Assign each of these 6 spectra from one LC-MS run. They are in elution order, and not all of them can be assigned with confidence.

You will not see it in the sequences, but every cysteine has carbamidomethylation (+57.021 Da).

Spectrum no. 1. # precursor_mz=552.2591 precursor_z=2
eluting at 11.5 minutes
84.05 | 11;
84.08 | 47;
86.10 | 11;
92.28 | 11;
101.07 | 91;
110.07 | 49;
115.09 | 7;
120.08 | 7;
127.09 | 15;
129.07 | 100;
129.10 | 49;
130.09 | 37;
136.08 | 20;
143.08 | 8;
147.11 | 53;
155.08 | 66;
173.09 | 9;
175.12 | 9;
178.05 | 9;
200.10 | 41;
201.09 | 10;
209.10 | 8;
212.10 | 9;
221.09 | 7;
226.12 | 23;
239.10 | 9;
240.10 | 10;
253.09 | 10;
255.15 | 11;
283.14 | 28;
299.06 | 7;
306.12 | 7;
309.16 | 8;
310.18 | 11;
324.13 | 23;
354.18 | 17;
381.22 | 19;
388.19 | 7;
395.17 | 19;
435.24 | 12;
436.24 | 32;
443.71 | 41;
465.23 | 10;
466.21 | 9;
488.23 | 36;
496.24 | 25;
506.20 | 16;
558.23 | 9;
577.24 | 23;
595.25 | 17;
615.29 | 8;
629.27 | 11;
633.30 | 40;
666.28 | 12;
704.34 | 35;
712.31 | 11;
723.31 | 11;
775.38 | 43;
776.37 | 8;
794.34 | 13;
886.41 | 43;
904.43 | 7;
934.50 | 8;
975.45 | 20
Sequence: GAAT[Formyl]AAHDAYK
Reliability: 90%
Matched intensity: 67%
Bond coverage: 9 of 10
Protein: 14-3-3 domain-containing protein (FUG_LOCUS257635, A0A4E9ECY4)
Protein's organism: Gibberella zeae
Precursor neutral mass: 1102.504 Da
Labelled peaks:
84.05 | 11 = ?;
84.08 | 47 = Imm-K-NH3;
86.10 | 11 = ?;
92.28 | 11 = ?;
101.07 | 91 = a2;
110.07 | 49 = Imm-H;
115.09 | 7 = AA-CO internal;
120.08 | 7 = ?;
127.09 | 15 = ?;
129.07 | 100 = b2;
129.10 | 49 = y1-H2O;
130.09 | 37 = y1-NH3;
136.08 | 20 = Imm-Y;
143.08 | 8 = AA internal;
147.11 | 53 = y1;
155.08 | 66 = ?;
173.09 | 9 = AT[Formyl]-CO internal;
175.12 | 9 = ?;
178.05 | 9 = ?;
200.10 | 41 = b3;
201.09 | 10 = AT[Formyl] internal;
209.10 | 8 = AH internal;
212.10 | 9 = ?;
221.09 | 7 = ?;
226.12 | 23 = ?;
239.10 | 9 = ?;
240.10 | 10 = ?;
253.09 | 10 = HD internal;
255.15 | 11 = ?;
283.14 | 28 = ?;
299.06 | 7 = ?;
306.12 | 7 = ?;
309.16 | 8 = ?;
310.18 | 11 = y2;
324.13 | 23 = AHD internal;
354.18 | 17 = ?;
381.22 | 19 = y3;
388.19 | 7 = y7++;
395.17 | 19 = AAHD internal;
435.24 | 12 = ?;
436.24 | 32 = ?;
443.71 | 41 = y8-H2O++;
465.23 | 10 = ?;
466.21 | 9 = ?;
488.23 | 36 = y9++;
496.24 | 25 = y4;
506.20 | 16 = ?;
558.23 | 9 = ?;
577.24 | 23 = ?;
595.25 | 17 = ?;
615.29 | 8 = y5-H2O;
629.27 | 11 = ?;
633.30 | 40 = y5;
666.28 | 12 = ?;
704.34 | 35 = y6;
712.31 | 11 = ?;
723.31 | 11 = b8;
775.38 | 43 = y7;
776.37 | 8 = ?;
794.34 | 13 = b9;
886.41 | 43 = y8-H2O;
904.43 | 7 = ?;
934.50 | 8 = ?;
975.45 | 20 = y9

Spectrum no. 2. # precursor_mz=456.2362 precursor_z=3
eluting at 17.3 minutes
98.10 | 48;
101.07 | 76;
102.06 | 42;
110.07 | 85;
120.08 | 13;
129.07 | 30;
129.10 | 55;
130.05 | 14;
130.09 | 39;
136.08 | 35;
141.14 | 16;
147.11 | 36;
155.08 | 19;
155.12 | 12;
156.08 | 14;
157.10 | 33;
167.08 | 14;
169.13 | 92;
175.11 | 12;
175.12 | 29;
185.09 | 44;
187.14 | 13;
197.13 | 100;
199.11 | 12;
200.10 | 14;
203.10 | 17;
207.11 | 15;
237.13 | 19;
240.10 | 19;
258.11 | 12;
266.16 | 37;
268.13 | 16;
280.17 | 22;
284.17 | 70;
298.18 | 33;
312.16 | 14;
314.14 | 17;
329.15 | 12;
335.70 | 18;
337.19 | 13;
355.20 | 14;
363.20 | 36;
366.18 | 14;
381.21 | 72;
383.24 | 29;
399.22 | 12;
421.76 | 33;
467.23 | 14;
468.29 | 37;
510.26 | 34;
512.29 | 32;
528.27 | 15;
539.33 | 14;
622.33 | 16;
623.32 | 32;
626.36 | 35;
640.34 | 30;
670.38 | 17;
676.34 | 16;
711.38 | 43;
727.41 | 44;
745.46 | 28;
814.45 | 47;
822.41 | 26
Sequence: [Delta:H(2)C(2)]-VATTEQAQEVHK
Reliability: 90%
Matched intensity: 65%
Bond coverage: 10 of 11
Protein: Triosephosphate isomerase (FUG_LOCUS103904, A0A2H3G528)
Protein's organism: Gibberella zeae
Precursor neutral mass: 1365.687 Da
Labelled peaks:
98.10 | 48 = a1;
101.07 | 76 = Imm-Q;
102.06 | 42 = Imm-E;
110.07 | 85 = Imm-H;
120.08 | 13 = ?;
129.07 | 30 = ?;
129.10 | 55 = y1-H2O;
130.05 | 14 = ?;
130.09 | 39 = y1-NH3;
136.08 | 35 = ?;
141.14 | 16 = ?;
147.11 | 36 = y1;
155.08 | 19 = ?;
155.12 | 12 = ?;
156.08 | 14 = ?;
157.10 | 33 = ?;
167.08 | 14 = ?;
169.13 | 92 = a2;
175.11 | 12 = TT-CO internal;
175.12 | 29 = ?;
185.09 | 44 = TT-H2O internal;
187.14 | 13 = ?;
197.13 | 100 = b2;
199.11 | 12 = ?;
200.10 | 14 = QA internal;
203.10 | 17 = TT internal;
207.11 | 15 = ?;
237.13 | 19 = VH internal;
240.10 | 19 = EQ-H2O internal;
258.11 | 12 = EQ internal;
266.16 | 37 = y2-H2O;
268.13 | 16 = ?;
280.17 | 22 = b3-H2O;
284.17 | 70 = y2;
298.18 | 33 = b3;
312.16 | 14 = y5-NH3++;
314.14 | 17 = ?;
329.15 | 12 = EQA internal;
335.70 | 18 = ?;
337.19 | 13 = ?;
355.20 | 14 = ?;
363.20 | 36 = ?;
366.18 | 14 = EVH internal;
381.21 | 72 = b4-H2O;
383.24 | 29 = y3;
399.22 | 12 = b4;
421.76 | 33 = ?;
467.23 | 14 = ?;
468.29 | 37 = ?;
510.26 | 34 = b5-H2O;
512.29 | 32 = y4;
528.27 | 15 = b5;
539.33 | 14 = ?;
622.33 | 16 = y5-H2O;
623.32 | 32 = y5-NH3;
626.36 | 35 = ?;
640.34 | 30 = y5;
670.38 | 17 = ?;
676.34 | 16 = ?;
711.38 | 43 = y6;
727.41 | 44 = ?;
745.46 | 28 = ?;
814.45 | 47 = ?;
822.41 | 26 = y7-NH3

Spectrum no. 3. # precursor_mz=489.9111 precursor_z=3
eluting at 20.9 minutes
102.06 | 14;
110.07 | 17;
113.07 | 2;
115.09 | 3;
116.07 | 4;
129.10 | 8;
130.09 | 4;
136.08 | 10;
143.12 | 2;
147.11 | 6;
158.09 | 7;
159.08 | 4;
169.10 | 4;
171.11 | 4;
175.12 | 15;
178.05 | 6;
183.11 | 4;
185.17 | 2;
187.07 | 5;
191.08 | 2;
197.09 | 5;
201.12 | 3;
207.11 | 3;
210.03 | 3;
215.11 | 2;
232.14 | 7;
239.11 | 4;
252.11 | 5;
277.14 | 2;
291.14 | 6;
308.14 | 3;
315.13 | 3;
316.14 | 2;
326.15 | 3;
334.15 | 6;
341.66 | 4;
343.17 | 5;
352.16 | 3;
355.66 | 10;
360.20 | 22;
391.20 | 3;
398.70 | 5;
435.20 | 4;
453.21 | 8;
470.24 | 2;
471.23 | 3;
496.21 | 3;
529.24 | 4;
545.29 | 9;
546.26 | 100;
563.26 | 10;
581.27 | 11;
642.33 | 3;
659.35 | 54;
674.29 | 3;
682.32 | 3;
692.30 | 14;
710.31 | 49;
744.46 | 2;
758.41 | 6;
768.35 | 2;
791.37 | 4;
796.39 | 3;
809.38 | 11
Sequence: [Acetyl]-ATHTQEVLGEQGR
Reliability: 90%
Matched intensity: 79%
Bond coverage: 9 of 12
Protein: 40S ribosomal protein S3 (FUG_LOCUS465452, A0A2H3HTA7)
Protein's organism: Gibberella zeae
Precursor neutral mass: 1466.711 Da
Labelled peaks:
102.06 | 14 = Imm-E;
110.07 | 17 = Imm-H;
113.07 | 2 = ?;
115.09 | 3 = ?;
116.07 | 4 = ?;
129.10 | 8 = ?;
130.09 | 4 = ?;
136.08 | 10 = ?;
143.12 | 2 = LG-CO internal;
147.11 | 6 = ?;
158.09 | 7 = y1-NH3;
159.08 | 4 = GE-CO internal;
169.10 | 4 = ?;
171.11 | 4 = LG internal;
175.12 | 15 = y1;
178.05 | 6 = ?;
183.11 | 4 = ?;
185.17 | 2 = ?;
187.07 | 5 = GE internal;
191.08 | 2 = ?;
197.09 | 5 = b2-H2O;
201.12 | 3 = ?;
207.11 | 3 = ?;
210.03 | 3 = ?;
215.11 | 2 = y2-NH3;
232.14 | 7 = y2;
239.11 | 4 = TH internal;
252.11 | 5 = ?;
277.14 | 2 = ?;
291.14 | 6 = b5++;
308.14 | 3 = ?;
315.13 | 3 = GEQ internal;
316.14 | 2 = ?;
326.15 | 3 = ?;
334.15 | 6 = b3-H2O;
341.66 | 4 = ?;
343.17 | 5 = y3-NH3;
352.16 | 3 = b3;
355.66 | 10 = b6++;
360.20 | 22 = y3;
391.20 | 3 = ?;
398.70 | 5 = ?;
435.20 | 4 = b4-H2O;
453.21 | 8 = b4;
470.24 | 2 = ?;
471.23 | 3 = y4-H2O;
496.21 | 3 = HTQE internal;
529.24 | 4 = y5-NH3;
545.29 | 9 = ?;
546.26 | 100 = y5;
563.26 | 10 = b5-H2O;
581.27 | 11 = b5;
642.33 | 3 = y6-NH3;
659.35 | 54 = y6;
674.29 | 3 = ?;
682.32 | 3 = a6;
692.30 | 14 = b6-H2O;
710.31 | 49 = b6;
744.46 | 2 = ?;
758.41 | 6 = y7;
768.35 | 2 = ?;
791.37 | 4 = b7-H2O;
796.39 | 3 = ?;
809.38 | 11 = b7

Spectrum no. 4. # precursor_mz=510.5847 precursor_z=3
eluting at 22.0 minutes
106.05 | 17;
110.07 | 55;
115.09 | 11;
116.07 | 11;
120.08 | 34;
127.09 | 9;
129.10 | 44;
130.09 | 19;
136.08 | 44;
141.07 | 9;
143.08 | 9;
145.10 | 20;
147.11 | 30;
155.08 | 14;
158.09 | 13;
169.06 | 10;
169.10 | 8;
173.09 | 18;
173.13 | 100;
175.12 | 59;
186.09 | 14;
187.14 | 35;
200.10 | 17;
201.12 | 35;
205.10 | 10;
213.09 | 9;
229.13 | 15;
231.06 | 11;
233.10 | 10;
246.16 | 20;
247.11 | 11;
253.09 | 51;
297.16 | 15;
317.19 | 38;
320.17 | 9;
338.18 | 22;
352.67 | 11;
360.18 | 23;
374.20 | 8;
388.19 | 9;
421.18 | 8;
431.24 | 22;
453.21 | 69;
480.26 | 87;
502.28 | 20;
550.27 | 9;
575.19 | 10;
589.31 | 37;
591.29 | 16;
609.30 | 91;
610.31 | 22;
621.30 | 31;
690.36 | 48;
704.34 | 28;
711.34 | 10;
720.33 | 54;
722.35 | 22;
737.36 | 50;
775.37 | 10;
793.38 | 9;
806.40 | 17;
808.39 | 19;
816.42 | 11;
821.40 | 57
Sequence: SIHDPATAQEYAAR
Reliability: 99%
Matched intensity: 66%
Bond coverage: 12 of 13
Protein: Phospho-2-dehydro-3-deoxyheptonate aldolase (FUG_LOCUS829, A0A4E9D1C3)
Protein's organism: Gibberella zeae
Precursor neutral mass: 1528.732 Da
Termini: one end was not made by the enzyme
Labelled peaks:
106.05 | 17 = ?;
110.07 | 55 = Imm-H;
115.09 | 11 = AA-CO internal;
116.07 | 11 = ?;
120.08 | 34 = ?;
127.09 | 9 = ?;
129.10 | 44 = ?;
130.09 | 19 = ?;
136.08 | 44 = Imm-Y;
141.07 | 9 = ?;
143.08 | 9 = AA internal;
145.10 | 20 = AT-CO internal;
147.11 | 30 = ?;
155.08 | 14 = AT-H2O internal;
158.09 | 13 = y1-NH3;
169.06 | 10 = ?;
169.10 | 8 = PA internal;
173.09 | 18 = AT internal;
173.13 | 100 = a2;
175.12 | 59 = y1;
186.09 | 14 = ?;
187.14 | 35 = ?;
200.10 | 17 = AQ internal;
201.12 | 35 = b2;
205.10 | 10 = ?;
213.09 | 9 = DP internal;
229.13 | 15 = y2-NH3;
231.06 | 11 = ?;
233.10 | 10 = ?;
246.16 | 20 = y2;
247.11 | 11 = ?;
253.09 | 51 = HD internal;
297.16 | 15 = ?;
317.19 | 38 = y3;
320.17 | 9 = b3-H2O;
338.18 | 22 = b3;
352.67 | 11 = b7-H2O++;
360.18 | 23 = y6-H2O++;
374.20 | 8 = ?;
388.19 | 9 = b8-H2O++;
421.18 | 8 = ?;
431.24 | 22 = ?;
453.21 | 69 = b4;
480.26 | 87 = y4;
502.28 | 20 = ?;
550.27 | 9 = b5;
575.19 | 10 = ?;
589.31 | 37 = ?;
591.29 | 16 = y5-H2O;
609.30 | 91 = y5;
610.31 | 22 = ?;
621.30 | 31 = b6;
690.36 | 48 = ?;
704.34 | 28 = b7-H2O;
711.34 | 10 = ?;
720.33 | 54 = y6-NH3;
722.35 | 22 = b7;
737.36 | 50 = y6;
775.37 | 10 = b8-H2O;
793.38 | 9 = b8;
806.40 | 17 = ?;
808.39 | 19 = y7;
816.42 | 11 = ?;
821.40 | 57 = ?

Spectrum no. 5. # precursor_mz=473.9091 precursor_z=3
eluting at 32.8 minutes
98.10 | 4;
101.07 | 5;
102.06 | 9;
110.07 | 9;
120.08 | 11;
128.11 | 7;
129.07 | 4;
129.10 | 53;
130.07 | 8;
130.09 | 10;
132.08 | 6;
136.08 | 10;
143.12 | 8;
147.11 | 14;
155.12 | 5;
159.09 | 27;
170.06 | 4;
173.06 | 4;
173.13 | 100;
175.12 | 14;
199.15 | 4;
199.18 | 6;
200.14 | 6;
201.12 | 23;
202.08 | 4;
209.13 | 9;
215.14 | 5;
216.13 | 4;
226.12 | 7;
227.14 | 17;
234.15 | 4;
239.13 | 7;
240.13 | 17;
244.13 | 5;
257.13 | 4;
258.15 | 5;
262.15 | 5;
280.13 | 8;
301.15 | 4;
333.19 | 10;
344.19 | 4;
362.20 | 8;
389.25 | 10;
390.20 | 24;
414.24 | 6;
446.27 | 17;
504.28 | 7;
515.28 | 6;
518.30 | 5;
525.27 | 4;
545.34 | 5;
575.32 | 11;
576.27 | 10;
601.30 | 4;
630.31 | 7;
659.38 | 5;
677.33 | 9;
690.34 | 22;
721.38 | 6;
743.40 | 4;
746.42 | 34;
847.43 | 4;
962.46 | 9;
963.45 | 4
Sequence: SIEKDGLTWGAS[Formyl]K
Reliability: 75%
Close rivals: SIEKDGLT[Formyl]WGASK (10%); something unlisted (15%)
The peaks do not settle the modification site.
Protein: Elongation factor 1-beta (FUG_LOCUS257877, A0A2H3FTD3)
Protein's organism: Gibberella zeae
Precursor neutral mass: 1418.705 Da
Labelled peaks for the leading candidate:
98.10 | 4 = ?;
101.07 | 5 = ?;
102.06 | 9 = Imm-E;
110.07 | 9 = ?;
120.08 | 11 = ?;
128.11 | 7 = ?;
129.07 | 4 = ?;
129.10 | 53 = y1-H2O;
130.07 | 8 = ?;
130.09 | 10 = y1-NH3;
132.08 | 6 = ?;
136.08 | 10 = ?;
143.12 | 8 = ?;
147.11 | 14 = y1;
155.12 | 5 = ?;
159.09 | 27 = Imm-W;
170.06 | 4 = ?;
173.06 | 4 = ?;
173.13 | 100 = a2;
175.12 | 14 = ?;
199.15 | 4 = ?;
199.18 | 6 = ?;
200.14 | 6 = ?;
201.12 | 23 = b2;
202.08 | 4 = ?;
209.13 | 9 = ?;
215.14 | 5 = ?;
216.13 | 4 = ?;
226.12 | 7 = ?;
227.14 | 17 = ?;
234.15 | 4 = ?;
239.13 | 7 = ?;
240.13 | 17 = ?;
244.13 | 5 = y2-H2O;
257.13 | 4 = ?;
258.15 | 5 = ?;
262.15 | 5 = ?;
280.13 | 8 = y5-NH3++;
301.15 | 4 = KDG internal;
333.19 | 10 = ?;
344.19 | 4 = ?;
362.20 | 8 = ?;
389.25 | 10 = ?;
390.20 | 24 = y4;
414.24 | 6 = KDGL internal;
446.27 | 17 = ?;
504.28 | 7 = ?;
515.28 | 6 = ?;
518.30 | 5 = ?;
525.27 | 4 = ?;
545.34 | 5 = ?;
575.32 | 11 = ?;
576.27 | 10 = y5;
601.30 | 4 = y11-H2O++;
630.31 | 7 = b6;
659.38 | 5 = ?;
677.33 | 9 = y6;
690.34 | 22 = ?;
721.38 | 6 = ?;
743.40 | 4 = b7;
746.42 | 34 = ?;
847.43 | 4 = y8;
962.46 | 9 = y9;
963.45 | 4 = ?

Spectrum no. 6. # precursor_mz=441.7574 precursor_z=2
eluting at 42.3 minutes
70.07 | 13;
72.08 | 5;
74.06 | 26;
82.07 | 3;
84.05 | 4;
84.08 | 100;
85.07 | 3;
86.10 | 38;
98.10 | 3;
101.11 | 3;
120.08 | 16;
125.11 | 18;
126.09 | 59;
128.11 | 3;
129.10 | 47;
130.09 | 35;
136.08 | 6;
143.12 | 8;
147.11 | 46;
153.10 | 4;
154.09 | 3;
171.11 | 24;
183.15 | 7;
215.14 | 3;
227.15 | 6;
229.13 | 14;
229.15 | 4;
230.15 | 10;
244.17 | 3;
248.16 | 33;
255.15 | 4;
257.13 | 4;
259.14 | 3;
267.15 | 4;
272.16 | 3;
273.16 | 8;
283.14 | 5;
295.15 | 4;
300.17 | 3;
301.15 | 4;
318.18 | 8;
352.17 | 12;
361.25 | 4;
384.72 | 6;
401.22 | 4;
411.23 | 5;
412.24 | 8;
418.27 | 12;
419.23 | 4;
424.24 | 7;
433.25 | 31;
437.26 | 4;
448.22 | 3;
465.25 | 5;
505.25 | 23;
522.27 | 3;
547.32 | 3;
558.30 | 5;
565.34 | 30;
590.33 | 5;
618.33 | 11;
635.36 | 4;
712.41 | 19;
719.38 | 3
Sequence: [Acetyl]-KFFGLTK
Reliability: 90%
Matched intensity: 72%
Bond coverage: 6 of 6
Protein: 40S ribosomal protein S6 (FUG_LOCUS541992, A0A4U9F5B6)
Protein's organism: Gibberella zeae
Precursor neutral mass: 881.500 Da
Labelled peaks:
70.07 | 13 = ?;
72.08 | 5 = ?;
74.06 | 26 = Imm-T;
82.07 | 3 = ?;
84.05 | 4 = ?;
84.08 | 100 = Imm-K-NH3;
85.07 | 3 = ?;
86.10 | 38 = Imm-L/I;
98.10 | 3 = ?;
101.11 | 3 = Imm-K;
120.08 | 16 = Imm-F;
125.11 | 18 = ?;
126.09 | 59 = ?;
128.11 | 3 = ?;
129.10 | 47 = y1-H2O;
130.09 | 35 = y1-NH3;
136.08 | 6 = ?;
143.12 | 8 = a1;
147.11 | 46 = y1;
153.10 | 4 = ?;
154.09 | 3 = ?;
171.11 | 24 = b1;
183.15 | 7 = ?;
215.14 | 3 = LT internal;
227.15 | 6 = ?;
229.13 | 14 = ?;
229.15 | 4 = ?;
230.15 | 10 = y2-H2O;
244.17 | 3 = ?;
248.16 | 33 = y2;
255.15 | 4 = ?;
257.13 | 4 = ?;
259.14 | 3 = ?;
267.15 | 4 = FF-CO internal;
272.16 | 3 = GLT internal;
273.16 | 8 = ?;
283.14 | 5 = ?;
295.15 | 4 = FF internal;
300.17 | 3 = b2-H2O;
301.15 | 4 = b2-NH3;
318.18 | 8 = b2;
352.17 | 12 = FFG internal;
361.25 | 4 = y3;
384.72 | 6 = ?;
401.22 | 4 = ?;
411.23 | 5 = ?;
412.24 | 8 = ?;
418.27 | 12 = y4;
419.23 | 4 = FGLT internal;
424.24 | 7 = ?;
433.25 | 31 = prec-NH3++;
437.26 | 4 = a3;
448.22 | 3 = b3-NH3;
465.25 | 5 = b3;
505.25 | 23 = b4-NH3;
522.27 | 3 = b4;
547.32 | 3 = ?;
558.30 | 5 = ?;
565.34 | 30 = y5;
590.33 | 5 = ?;
618.33 | 11 = b5-NH3;
635.36 | 4 = b5;
712.41 | 19 = y6;
719.38 | 3 = b6-NH3

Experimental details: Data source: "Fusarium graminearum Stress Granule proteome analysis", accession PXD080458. The sample material stems from Fusarium graminearum. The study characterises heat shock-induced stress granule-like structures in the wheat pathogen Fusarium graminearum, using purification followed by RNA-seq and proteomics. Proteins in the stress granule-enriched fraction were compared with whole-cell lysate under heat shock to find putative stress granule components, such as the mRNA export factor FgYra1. Conditions of this sample: extract: stress granule-enriched fraction. The digestion used trypsin. Tandem mass spectra were obtained on Q Exactive.